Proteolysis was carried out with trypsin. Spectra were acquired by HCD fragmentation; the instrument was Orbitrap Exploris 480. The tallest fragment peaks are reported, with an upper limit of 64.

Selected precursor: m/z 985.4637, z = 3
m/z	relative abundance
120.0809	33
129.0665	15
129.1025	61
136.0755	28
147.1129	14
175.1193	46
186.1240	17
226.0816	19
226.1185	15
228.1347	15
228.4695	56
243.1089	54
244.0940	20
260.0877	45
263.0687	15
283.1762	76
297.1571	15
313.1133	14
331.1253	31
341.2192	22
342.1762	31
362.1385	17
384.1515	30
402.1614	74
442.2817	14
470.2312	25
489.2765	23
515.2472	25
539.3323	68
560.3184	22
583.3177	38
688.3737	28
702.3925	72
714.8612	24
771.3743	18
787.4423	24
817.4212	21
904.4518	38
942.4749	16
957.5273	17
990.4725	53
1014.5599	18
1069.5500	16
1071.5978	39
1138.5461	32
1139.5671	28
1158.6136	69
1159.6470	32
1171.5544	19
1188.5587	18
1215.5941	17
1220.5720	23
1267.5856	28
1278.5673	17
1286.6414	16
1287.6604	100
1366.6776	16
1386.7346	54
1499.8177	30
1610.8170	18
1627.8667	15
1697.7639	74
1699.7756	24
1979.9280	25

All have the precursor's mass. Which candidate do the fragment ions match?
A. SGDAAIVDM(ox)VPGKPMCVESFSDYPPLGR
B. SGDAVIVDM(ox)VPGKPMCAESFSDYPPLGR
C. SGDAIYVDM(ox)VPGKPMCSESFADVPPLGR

Result: A, SGDAAIVDM(ox)VPGKPMCVESFSDYPPLGR.

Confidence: 99%
Peak identities: 175.1193 (y1) | 442.2817 (y4) | 539.3323 (y5) | 702.3925 (y6) | 817.4212 (y7) | 904.4518 (y8) | 1138.5461 (y10) | 1267.5856 (y11) | 1366.6776 (y12) | 1697.7639 (y15) | 1979.9280 (y18) | 990.4725 (y18 2+) | 1220.5720 (y22 2+) | 260.0877 (b3) | 331.1253 (b4) | 402.1614 (b5) | 515.2472 (b6) | 313.1133 (b4-H2O) | 384.1515 (b5-H2O) | 244.0940 (GDA internal) | 283.1762 (PGK internal) | 362.1385 (VDM(ox) internal) | 120.0809 (immonium F) | 136.0755 (immonium Y)